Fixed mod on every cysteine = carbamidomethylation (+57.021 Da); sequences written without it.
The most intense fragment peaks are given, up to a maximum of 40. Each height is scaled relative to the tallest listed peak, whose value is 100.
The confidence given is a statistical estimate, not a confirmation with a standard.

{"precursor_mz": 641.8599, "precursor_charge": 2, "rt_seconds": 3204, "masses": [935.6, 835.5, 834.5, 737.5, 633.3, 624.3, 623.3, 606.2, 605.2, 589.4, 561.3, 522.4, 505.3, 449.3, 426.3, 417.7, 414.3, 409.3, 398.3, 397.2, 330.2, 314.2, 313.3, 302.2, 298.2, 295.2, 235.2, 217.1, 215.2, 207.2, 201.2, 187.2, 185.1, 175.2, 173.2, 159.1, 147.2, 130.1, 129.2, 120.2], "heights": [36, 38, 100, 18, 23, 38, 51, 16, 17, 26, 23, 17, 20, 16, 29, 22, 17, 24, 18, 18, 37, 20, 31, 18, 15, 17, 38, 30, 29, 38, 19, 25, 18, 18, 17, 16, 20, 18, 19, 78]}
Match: FSLTPSQLYVK, 0.99
Modified residues: none | Molecular formula: C61H95N13O17 | Precursor mass error: +6.5 ppm | Matched intensity: 44% | Organism: Trypanosoma brucei | Observed mass: 1281.705 Da | Residues whose order the peaks leave open: F1-S2, S6-Q7, Y9-V10
Peak annotations: y1 147.2 | y3 409.3 | y4 522.4 | y6 737.5 | y7 834.5 | y7++ 417.7 | y8 935.6 | b2 235.2 | b4 449.3 | y1-H2O 129.2 | y4-NH3 505.3 | b2-H2O 217.1 | b3-H2O 330.2 | a2 207.2 | y7 13C 835.5

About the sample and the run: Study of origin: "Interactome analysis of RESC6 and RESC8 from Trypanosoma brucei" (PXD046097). The biological material was derived from Trypanosoma brucei. Conditions of this sample: strain: procyclic form 29-13; material: mitochondrial extract; extract: streptavidin pulldown of biotinylated proteins; genotype: RESC8-TurboID, RESC14 RNAi. Peptides were generated by digestion with trypsin. Instrument used: Orbitrap Fusion Lumos. Fragmentation used: HCD. Low-resolution MS/MS; allow 0.5 m/z on fragment masses.